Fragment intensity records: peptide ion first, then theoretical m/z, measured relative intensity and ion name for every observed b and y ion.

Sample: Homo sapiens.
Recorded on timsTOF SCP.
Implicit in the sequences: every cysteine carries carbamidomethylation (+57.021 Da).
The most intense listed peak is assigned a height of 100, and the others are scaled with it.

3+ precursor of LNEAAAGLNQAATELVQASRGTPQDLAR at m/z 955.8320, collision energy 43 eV
Mz 357.18, height 64, ion b3
Mz 428.21, height 100, ion b4
Mz 429.23, height 63, ion y8^2
Mz 499.25, height 63, ion b5
Mz 570.29, height 60, ion b6
Mz 627.31, height 53, ion b7
Mz 699.38, height 74, ion y6
Mz 740.39, height 66, ion b8
Mz 756.42, height 74, ion y14^2
Mz 854.44, height 36, ion b9
Mz 871.46, height 68, ion y16^2
Mz 942.50, height 25, ion y18^2
Mz 982.50, height 64, ion b10
Mz 1063.55, height 67, ion y20^2
Mz 1148.60, height 89, ion y22^2
Mz 1184.12, height 37, ion y23^2
Mz 1219.64, height 56, ion y24^2

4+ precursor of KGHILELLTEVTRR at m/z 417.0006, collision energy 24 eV
Mz 323.18, height 24, ion b3
Mz 330.69, height 32, ion y5^2
Mz 331.22, height 33, ion y2
Mz 339.70, height 48, ion b6^2
Mz 381.22, height 80, ion y6^2
Mz 432.27, height 30, ion y3
Mz 436.27, height 16, ion b4
Mz 437.76, height 46, ion y7^2
Mz 494.30, height 100, ion y8^2
Mz 531.34, height 30, ion y4
Mz 549.35, height 16, ion b5
Mz 558.82, height 68, ion y9^2
Mz 615.36, height 40, ion y10^2
Mz 660.38, height 26, ion y5
Mz 671.91, height 27, ion y11^2
Mz 678.39, height 32, ion b6
Mz 761.43, height 37, ion y6
Mz 791.48, height 16, ion b7
Mz 874.51, height 47, ion y7

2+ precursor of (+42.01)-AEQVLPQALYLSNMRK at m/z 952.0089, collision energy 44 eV
Mz 371.16, height 95, ion b3
Mz 470.22, height 100, ion b4
Mz 548.30, height 44, ion y4
Mz 583.31, height 45, ion b5
Mz 748.41, height 36, ion y6
Mz 879.46, height 33, ion b8
Mz 911.48, height 33, ion y7
Mz 1024.56, height 27, ion y8
Mz 1320.71, height 35, ion y11

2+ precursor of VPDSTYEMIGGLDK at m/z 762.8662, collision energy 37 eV
Mz 262.14, height 56, ion y2
Mz 312.16, height 60, ion b3
Mz 375.22, height 46, ion y3
Mz 399.19, height 45, ion b4
Mz 432.25, height 66, ion y4
Mz 489.27, height 75, ion y5
Mz 500.24, height 46, ion b5
Mz 602.35, height 53, ion y6
Mz 663.30, height 25, ion b6
Mz 733.39, height 100, ion y7
Mz 792.34, height 11, ion b7
Mz 862.43, height 31, ion y8
Mz 1025.50, height 35, ion y9
Mz 1036.47, height 42, ion b9
Mz 1093.49, height 23, ion b10
Mz 1126.54, height 20, ion y10
Mz 1213.58, height 33, ion y11
Mz 1328.60, height 26, ion y12
Mz 1378.62, height 24, ion b13

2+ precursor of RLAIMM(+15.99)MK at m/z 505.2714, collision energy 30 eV
Mz 278.15, height 100, ion y2
Mz 341.23, height 59, ion b3
Mz 425.19, height 50, ion y3
Mz 454.31, height 63, ion b4
Mz 556.23, height 45, ion y4
Mz 585.35, height 64, ion b5
Mz 732.39, height 76, ion b6
Mz 740.35, height 34, ion y6
Mz 853.43, height 44, ion y7
Mz 863.43, height 27, ion b7

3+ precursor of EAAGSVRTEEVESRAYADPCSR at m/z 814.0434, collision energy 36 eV
Mz 519.23, height 100, ion y4
Mz 770.35, height 9, ion y13^2
Mz 961.45, height 87, ion b18^2
Mz 1030.48, height 81, ion b10
Mz 1258.59, height 42, ion b12

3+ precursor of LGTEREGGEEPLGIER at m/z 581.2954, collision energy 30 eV
Mz 272.16, height 15, ion b3
Mz 304.16, height 9, ion y2
Mz 342.71, height 100, ion y6^2
Mz 401.20, height 16, ion b4
Mz 407.23, height 26, ion y7^2
Mz 417.25, height 14, ion y3
Mz 465.22, height 23, ion b9^2
Mz 474.27, height 52, ion y4
Mz 500.26, height 31, ion y9^2
Mz 529.74, height 33, ion b10^2
Mz 557.30, height 19, ion b5
Mz 578.27, height 41, ion b11^2
Mz 587.35, height 58, ion y5
Mz 671.34, height 22, ion y12^2
Mz 684.40, height 54, ion y6
Mz 686.35, height 17, ion b6
Mz 735.86, height 20, ion y13^2
Mz 743.37, height 25, ion b7
Mz 786.39, height 28, ion y14^2
Mz 800.39, height 9, ion b8
Mz 813.45, height 8, ion y7
Mz 814.90, height 39, ion y15^2
Mz 929.43, height 31, ion b9
Mz 1056.53, height 2, ion y10
Mz 1058.47, height 29, ion b10
Mz 1185.57, height 19, ion y11

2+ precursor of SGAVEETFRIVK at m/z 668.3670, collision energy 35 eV
Mz 216.10, height 58, ion b3
Mz 246.18, height 65, ion y2
Mz 444.21, height 100, ion b5
Mz 573.25, height 50, ion b6
Mz 763.48, height 79, ion y6
Mz 892.53, height 68, ion y7
Mz 1021.57, height 96, ion y8
Mz 1189.62, height 69, ion b11